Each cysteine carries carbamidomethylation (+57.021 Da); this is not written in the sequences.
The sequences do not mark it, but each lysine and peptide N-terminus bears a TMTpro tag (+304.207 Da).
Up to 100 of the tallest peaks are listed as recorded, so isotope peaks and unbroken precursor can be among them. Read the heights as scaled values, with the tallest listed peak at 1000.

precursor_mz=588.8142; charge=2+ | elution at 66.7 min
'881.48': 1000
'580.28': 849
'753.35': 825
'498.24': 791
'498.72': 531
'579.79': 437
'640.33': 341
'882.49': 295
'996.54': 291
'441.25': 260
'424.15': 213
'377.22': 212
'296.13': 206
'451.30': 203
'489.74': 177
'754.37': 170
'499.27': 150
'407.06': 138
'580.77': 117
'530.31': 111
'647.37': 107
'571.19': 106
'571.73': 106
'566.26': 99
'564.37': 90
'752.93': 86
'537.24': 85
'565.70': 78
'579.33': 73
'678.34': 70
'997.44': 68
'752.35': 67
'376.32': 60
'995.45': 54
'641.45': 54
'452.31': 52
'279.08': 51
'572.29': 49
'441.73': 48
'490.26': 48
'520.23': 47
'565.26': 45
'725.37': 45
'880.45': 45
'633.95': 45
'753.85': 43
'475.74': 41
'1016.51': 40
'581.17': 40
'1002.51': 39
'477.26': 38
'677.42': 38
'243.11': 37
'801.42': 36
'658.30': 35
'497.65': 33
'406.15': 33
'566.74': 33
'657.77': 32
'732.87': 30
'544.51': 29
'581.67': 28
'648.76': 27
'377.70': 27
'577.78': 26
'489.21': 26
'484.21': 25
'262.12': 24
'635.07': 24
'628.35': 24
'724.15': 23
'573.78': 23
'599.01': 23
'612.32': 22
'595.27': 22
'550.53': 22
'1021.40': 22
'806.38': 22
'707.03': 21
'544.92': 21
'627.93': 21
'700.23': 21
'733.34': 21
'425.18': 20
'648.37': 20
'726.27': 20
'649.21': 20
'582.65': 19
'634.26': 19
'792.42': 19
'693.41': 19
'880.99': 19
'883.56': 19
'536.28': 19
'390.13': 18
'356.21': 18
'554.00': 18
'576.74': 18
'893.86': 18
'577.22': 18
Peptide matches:
  ATYIQNY	99%
Modified residues: only the fixed ones
Monoisotopic mass: 1175.6147 Da
Error: -0.7 ppm
Matched intensity: 39%
Bond coverage: 6 of 6
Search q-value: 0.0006
Neutral mass: 1175.614 Da
Marked peaks:
| m/z | ion |
|---|---|
| 279.08 | y2-NH3 |
| 296.13 | y2 |
| 376.32 | b1 |
| 406.15 | y3-H2O |
| 407.06 | y3-NH3 |
| 424.15 | y3 |
| 425.18 | y3 iso1 |
| 477.26 | b2 |
| 520.23 | y4-NH3 |
| 537.24 | y4 |
| 579.79 | parent-H2O++ |
| 612.32 | a3 |
| 640.33 | b3 |
| 641.45 | b3 iso1 |
| 700.23 | y5 |
| 725.37 | a4 |
| 753.35 | b4 |
| 801.42 | y6 |
| 881.48 | b5 |
| 882.49 | b5 iso1 |
| 995.45 | b6 |

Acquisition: Source organism: Macaca mulatta. Conditions of this sample: run type: fraction series; material: seminal fluid; mixed conditions: pre-THC, moderate THC, heavy THC and post-discontinuation samples plus pooled reference. Protease for the digest: trypsin. The measurements were made on Orbitrap Fusion. Low-resolution MS/MS; allow 0.5 m/z on fragment masses.